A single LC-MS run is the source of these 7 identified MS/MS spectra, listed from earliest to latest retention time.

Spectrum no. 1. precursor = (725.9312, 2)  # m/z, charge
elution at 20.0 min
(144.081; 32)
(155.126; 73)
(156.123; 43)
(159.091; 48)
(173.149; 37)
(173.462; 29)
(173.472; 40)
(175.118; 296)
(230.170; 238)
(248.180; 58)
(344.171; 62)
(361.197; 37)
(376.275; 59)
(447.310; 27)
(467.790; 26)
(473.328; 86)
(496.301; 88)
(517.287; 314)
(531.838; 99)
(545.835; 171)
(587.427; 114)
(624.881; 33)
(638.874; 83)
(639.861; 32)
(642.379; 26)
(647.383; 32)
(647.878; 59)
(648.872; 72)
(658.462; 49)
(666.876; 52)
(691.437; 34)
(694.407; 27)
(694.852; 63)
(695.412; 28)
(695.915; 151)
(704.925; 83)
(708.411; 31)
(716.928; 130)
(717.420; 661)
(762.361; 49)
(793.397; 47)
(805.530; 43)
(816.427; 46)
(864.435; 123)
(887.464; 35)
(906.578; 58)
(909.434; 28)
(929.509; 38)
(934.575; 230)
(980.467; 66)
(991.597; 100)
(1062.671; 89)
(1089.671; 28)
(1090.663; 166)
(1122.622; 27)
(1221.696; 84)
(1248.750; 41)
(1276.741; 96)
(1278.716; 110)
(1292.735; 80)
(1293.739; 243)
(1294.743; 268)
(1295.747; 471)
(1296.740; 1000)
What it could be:
1) [+229.1629]-K[+229.1629]AFEGVWR (confidence 0.99)
Modified residues: a TMT 6/10/11-plex tag on the N-terminus and a TMT 6/10/11-plex tag on K1 | Backbone bonds with an ion: 7 of 7 | Observed mass: 1449.848 Da
Peak identities: {"Imm-W": 159.091, "y1": 175.118, "whole tag": 230.170, "y2-NH3": 344.171, "y2": 361.197, "b4^2": 467.790, "b5^2": 496.301, "y4": 517.287, "b6^2": 545.835, "b1": 587.427, "b7^2": 638.874, "b2": 658.462, "precursor-H2O^2": 716.928, "precursor-NH3^2": 717.420, "y6": 793.397, "b3": 805.530, "y7": 864.435, "a4": 906.578, "b4": 934.575, "b5": 991.597, "a6": 1062.671, "b6": 1090.663, "a7": 1248.750, "b7": 1276.741}
Likely also present: [+229.1629]-AASMGDFAPK[+229.1629] [z=2] - y1 376.275, y2 473.328, y4 691.437, b6 762.361, b7 909.434, b8 980.467

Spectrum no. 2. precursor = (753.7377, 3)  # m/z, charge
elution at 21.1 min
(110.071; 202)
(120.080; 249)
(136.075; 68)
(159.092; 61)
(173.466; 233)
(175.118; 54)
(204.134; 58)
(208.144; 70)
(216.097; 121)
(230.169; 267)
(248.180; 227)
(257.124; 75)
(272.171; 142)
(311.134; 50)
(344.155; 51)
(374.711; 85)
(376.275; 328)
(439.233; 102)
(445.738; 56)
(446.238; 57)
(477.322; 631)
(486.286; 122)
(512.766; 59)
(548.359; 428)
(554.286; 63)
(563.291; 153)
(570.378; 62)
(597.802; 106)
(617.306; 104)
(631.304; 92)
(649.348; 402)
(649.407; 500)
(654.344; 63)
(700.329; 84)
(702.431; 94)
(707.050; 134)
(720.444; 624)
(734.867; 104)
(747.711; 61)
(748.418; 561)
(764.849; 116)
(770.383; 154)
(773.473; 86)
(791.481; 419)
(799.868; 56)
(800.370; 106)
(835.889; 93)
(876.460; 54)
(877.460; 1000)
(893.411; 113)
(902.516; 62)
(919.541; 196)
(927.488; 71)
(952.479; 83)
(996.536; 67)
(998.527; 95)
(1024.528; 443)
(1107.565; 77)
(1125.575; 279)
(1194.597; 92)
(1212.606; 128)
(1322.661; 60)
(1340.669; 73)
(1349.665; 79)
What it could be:
1) [+229.1629]-GQAYVEFTSQQAATATK[+229.1629] (confidence 0.99)
Modified residues: a TMT 6/10/11-plex tag on the N-terminus and a TMT 6/10/11-plex tag on K17 | Backbone bonds with an ion: 14 of 16 | Observed mass: 2258.191 Da
Peak identities: {"Imm-F": 120.080, "Imm-Y": 136.075, "internal SQ": 216.097, "whole tag": 230.169, "internal QQ": 257.124, "internal SQQ": 344.155, "y1": 376.275, "y2": 477.322, "b3": 486.286, "y3": 548.359, "b4": 649.348, "y4": 649.407, "y5-H2O": 702.431, "y5": 720.444, "b5": 748.418, "y6-H2O": 773.473, "y6": 791.481, "b6": 877.460, "y7-NH3": 902.516, "y7": 919.541, "a7": 996.536, "b7": 1024.528, "b8-H2O": 1107.565, "b8": 1125.575, "b9-H2O": 1194.597, "b9": 1212.606, "b10-H2O": 1322.661, "b10": 1340.669}

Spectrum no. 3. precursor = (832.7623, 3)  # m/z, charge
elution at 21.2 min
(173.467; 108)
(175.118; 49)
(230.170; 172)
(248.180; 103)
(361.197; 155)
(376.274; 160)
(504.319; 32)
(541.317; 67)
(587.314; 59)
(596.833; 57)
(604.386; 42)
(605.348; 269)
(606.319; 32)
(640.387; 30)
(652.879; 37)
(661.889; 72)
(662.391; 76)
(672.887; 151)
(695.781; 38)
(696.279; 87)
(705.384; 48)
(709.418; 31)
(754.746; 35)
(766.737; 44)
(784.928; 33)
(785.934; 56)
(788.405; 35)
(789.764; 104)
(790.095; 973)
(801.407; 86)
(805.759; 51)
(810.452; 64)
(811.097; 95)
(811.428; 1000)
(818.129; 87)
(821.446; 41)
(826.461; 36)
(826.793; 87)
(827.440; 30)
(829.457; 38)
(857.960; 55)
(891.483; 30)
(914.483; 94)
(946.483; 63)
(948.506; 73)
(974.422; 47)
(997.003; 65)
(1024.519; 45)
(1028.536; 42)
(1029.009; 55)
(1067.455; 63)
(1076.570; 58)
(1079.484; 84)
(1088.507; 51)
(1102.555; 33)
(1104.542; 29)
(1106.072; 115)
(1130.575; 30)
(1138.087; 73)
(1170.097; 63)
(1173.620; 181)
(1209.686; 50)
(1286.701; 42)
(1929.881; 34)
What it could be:
1) [+229.1629]-M[+15.9949]LDSM[+15.9949]SPEIRDENLLDK[+229.1629] (confidence 0.90)
Modified residues: a TMT 6/10/11-plex tag on the N-terminus, oxidation on M1, oxidation on M5 and a TMT 6/10/11-plex tag on K17 | Backbone bonds with an ion: 6 of 16 | Observed mass: 2495.265 Da
Peak identities: {"whole tag": 230.170, "y1": 376.274, "b3-CH4SO": 541.317, "y3": 604.386, "y9^2": 672.887, "y11^2": 785.934, "precursor-CH4SO^3": 811.428, "y12^2": 829.457, "y14-CH4SO^2": 914.483, "y14^2": 946.483, "b8-CH4SO": 1088.507}

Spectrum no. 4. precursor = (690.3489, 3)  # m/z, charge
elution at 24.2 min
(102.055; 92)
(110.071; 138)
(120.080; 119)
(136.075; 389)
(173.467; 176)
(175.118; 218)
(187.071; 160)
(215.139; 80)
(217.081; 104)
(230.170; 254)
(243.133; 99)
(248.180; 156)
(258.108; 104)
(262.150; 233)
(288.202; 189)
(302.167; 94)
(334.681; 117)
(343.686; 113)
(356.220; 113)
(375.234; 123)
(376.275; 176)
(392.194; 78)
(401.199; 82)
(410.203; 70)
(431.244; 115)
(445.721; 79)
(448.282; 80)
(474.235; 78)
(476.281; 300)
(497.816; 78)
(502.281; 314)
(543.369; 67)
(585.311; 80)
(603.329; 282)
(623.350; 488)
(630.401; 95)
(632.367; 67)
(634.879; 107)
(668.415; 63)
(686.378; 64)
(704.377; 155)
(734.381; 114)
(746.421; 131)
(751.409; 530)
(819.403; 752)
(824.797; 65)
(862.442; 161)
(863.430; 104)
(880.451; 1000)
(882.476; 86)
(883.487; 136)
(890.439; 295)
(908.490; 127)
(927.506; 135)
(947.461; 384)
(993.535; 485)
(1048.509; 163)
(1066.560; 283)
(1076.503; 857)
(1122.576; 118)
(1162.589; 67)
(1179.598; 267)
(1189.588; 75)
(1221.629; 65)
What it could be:
1) [+229.1629]-SNATTDAGEIEQFTISR (confidence 0.99)
Modified residues: a TMT 6/10/11-plex tag on the N-terminus | Backbone bonds with an ion: 15 of 16 | Observed mass: 2068.025 Da
Peak identities: {"Imm-E": 102.055, "Imm-F": 120.080, "y1": 175.118, "internal DA": 187.071, "internal TI": 215.139, "internal TD": 217.081, "whole tag": 230.170, "internal EI": 243.133, "internal EQ": 258.108, "y2": 262.150, "y3": 375.234, "b2": 431.244, "y4": 476.281, "b3": 502.281, "b4": 603.329, "y5": 623.350, "b5": 704.377, "y6-NH3": 734.381, "y6": 751.409, "b6": 819.403, "y7-H2O": 862.442, "y7-NH3": 863.430, "y7": 880.451, "b7": 890.439, "b8": 947.461, "y8": 993.535, "a9": 1048.509, "b9": 1076.503, "y9": 1122.576, "y10": 1179.598, "b10": 1189.588}

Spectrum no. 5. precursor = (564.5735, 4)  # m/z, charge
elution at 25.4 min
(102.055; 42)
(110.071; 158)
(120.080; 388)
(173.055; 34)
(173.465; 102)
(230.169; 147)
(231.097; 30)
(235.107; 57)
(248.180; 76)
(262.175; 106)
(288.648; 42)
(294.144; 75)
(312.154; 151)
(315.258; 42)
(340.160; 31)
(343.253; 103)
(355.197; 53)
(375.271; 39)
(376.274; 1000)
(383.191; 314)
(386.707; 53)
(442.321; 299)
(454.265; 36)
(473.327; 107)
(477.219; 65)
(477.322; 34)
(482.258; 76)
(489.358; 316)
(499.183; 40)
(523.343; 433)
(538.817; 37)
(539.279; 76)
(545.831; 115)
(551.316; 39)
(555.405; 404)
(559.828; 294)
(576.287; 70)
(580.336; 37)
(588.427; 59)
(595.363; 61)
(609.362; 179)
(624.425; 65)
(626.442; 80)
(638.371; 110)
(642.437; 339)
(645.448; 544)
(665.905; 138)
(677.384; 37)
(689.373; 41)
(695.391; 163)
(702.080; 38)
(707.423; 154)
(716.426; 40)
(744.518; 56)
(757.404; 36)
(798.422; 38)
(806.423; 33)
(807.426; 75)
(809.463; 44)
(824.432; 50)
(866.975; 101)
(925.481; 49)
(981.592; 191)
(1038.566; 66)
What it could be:
1) [+229.1629]-IVLSPGANHVLTEGDFK[+229.1629] (confidence 0.99)
Modified residues: a TMT 6/10/11-plex tag on the N-terminus and a TMT 6/10/11-plex tag on K17 | Backbone bonds with an ion: 13 of 16 | Observed mass: 2254.265 Da
Peak identities: {"Imm-E": 102.055, "Imm-H": 110.071, "Imm-F": 120.080, "internal GD": 173.055, "whole tag": 230.169, "internal TE": 231.097, "y2^2": 262.175, "a1": 315.258, "internal PGAN": 340.160, "b1": 343.253, "internal LSPG": 355.197, "y1": 376.274, "b2": 442.321, "internal PGANH": 477.219, "y2": 523.343, "b9-NH3^2": 551.316, "b3": 555.405, "b9^2": 559.828, "internal PGANHV": 576.287, "b10^2": 609.362, "b4-H2O": 624.425, "y3": 638.371, "b4": 642.437, "b11^2": 665.905, "y4-H2O": 677.384, "y4": 695.391, "b12-H2O^2": 707.423, "b12^2": 716.426, "y13-H2O^2": 798.422, "y5-H2O": 806.423, "y13^2": 807.426, "b14^2": 809.463, "y5": 824.432, "b15^2": 866.975, "y6": 925.481, "b8": 981.592, "y7": 1038.566}

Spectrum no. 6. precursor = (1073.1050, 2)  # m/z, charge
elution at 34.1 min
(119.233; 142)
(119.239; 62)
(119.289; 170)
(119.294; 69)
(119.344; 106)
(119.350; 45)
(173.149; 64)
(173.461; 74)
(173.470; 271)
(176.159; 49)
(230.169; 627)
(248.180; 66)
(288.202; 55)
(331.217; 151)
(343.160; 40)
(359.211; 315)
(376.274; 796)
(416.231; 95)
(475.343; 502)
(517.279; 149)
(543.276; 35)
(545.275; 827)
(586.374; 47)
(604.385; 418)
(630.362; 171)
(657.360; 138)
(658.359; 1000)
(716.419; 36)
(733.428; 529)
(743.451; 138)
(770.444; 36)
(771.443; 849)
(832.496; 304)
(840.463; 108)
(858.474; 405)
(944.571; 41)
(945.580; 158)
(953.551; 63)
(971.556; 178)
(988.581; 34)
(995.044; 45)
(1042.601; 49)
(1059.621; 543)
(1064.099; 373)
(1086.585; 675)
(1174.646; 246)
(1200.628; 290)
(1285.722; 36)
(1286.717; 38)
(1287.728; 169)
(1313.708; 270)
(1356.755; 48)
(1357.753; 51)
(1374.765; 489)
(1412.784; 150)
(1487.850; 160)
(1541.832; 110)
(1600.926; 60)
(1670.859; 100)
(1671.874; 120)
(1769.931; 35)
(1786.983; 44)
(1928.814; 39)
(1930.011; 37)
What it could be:
1) [+229.1629]-EGELISLDNLVEEVK[+229.1629] (confidence 0.99)
Modified residues: a TMT 6/10/11-plex tag on the N-terminus and a TMT 6/10/11-plex tag on K15 | Backbone bonds with an ion: 14 of 14 | Observed mass: 2144.195 Da
Peak identities: {"whole tag": 230.169, "a1": 331.217, "internal LDN": 343.160, "b1": 359.211, "y1": 376.274, "b2": 416.231, "y2": 475.343, "a3": 517.279, "b3": 545.275, "y3-H2O": 586.374, "y3": 604.385, "a4": 630.362, "b4": 658.359, "y4": 733.428, "a5": 743.451, "b5": 771.443, "y5": 832.496, "b6-H2O": 840.463, "b6": 858.474, "y6": 945.580, "b7-H2O": 953.551, "b7": 971.556, "y7-NH3": 1042.601, "y7": 1059.621, "precursor-H2O^2": 1064.099, "b8": 1086.585, "y8": 1174.646, "b9": 1200.628, "a10": 1285.722, "a10+i": 1286.717, "y9": 1287.728, "b10": 1313.708, "y10-H2O": 1356.755, "y10-H2O+i": 1357.753, "y10": 1374.765, "b11": 1412.784, "y11": 1487.850, "b12": 1541.832, "y12": 1600.926, "b13": 1670.859, "b13+i": 1671.874, "b14": 1769.931, "y14": 1786.983}

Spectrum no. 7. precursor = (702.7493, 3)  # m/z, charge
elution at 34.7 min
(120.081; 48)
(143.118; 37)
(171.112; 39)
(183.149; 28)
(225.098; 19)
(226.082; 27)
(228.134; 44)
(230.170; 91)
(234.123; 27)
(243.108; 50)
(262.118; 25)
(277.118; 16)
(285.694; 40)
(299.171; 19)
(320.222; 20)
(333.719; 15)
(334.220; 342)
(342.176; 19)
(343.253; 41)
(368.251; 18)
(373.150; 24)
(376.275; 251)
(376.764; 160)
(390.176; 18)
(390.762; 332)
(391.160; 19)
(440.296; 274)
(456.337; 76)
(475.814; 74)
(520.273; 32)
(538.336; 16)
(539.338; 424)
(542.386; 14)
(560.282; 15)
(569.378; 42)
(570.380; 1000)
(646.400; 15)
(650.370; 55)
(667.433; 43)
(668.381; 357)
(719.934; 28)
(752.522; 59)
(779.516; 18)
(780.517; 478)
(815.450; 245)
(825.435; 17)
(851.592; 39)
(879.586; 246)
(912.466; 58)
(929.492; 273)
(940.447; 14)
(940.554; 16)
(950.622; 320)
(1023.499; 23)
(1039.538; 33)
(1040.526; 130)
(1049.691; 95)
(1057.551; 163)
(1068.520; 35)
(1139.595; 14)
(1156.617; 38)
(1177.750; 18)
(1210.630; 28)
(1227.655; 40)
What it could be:
1) [+229.1629]-LLNPLVAVQNFEYK[+229.1629] (confidence 0.99)
Modified residues: a TMT 6/10/11-plex tag on the N-terminus and a TMT 6/10/11-plex tag on K14 | Backbone bonds with an ion: 13 of 13 | Observed mass: 2105.226 Da
Peak identities: {"Imm-F": 120.081, "internal VA-CO": 143.118, "internal VA": 171.112, "internal LN": 228.134, "whole tag": 230.170, "internal NF-CO": 234.123, "internal QN": 243.108, "internal NF": 262.118, "internal FE": 277.118, "internal AVQ": 299.171, "internal VQN": 342.176, "b1": 343.253, "internal NFE-H2O": 373.150, "y1": 376.275, "internal QNF": 390.176, "internal NFE": 391.160, "b2": 456.337, "y6-H2O^2": 520.273, "y2": 539.338, "a3": 542.386, "b3": 570.380, "y3-H2O": 650.370, "b4": 667.433, "y3": 668.381, "a5": 752.522, "b5": 780.517, "y4": 815.450, "a6": 851.592, "b6": 879.586, "y5-NH3": 912.466, "y5": 929.492, "b7": 950.622, "y6-H2O": 1039.538, "y6-NH3": 1040.526, "b8": 1049.691, "y6": 1057.551, "y7-NH3": 1139.595, "y7": 1156.617, "b9": 1177.750, "y8-NH3": 1210.630, "y8": 1227.655}

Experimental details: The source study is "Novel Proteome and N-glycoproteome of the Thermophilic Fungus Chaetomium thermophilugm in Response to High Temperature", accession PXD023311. This sample is of Thermochaetoides thermophila origin. Experimental condition: strain: CGMCC 3.17990; material: mycelium; medium: CCM medium; time: 3 days growth; temperature: 30, 50 and 55 °C mixed in one TMT set; fraction: 7. The digestion used trypsin. Instrument = Q Exactive Plus; fragmentation = HCD.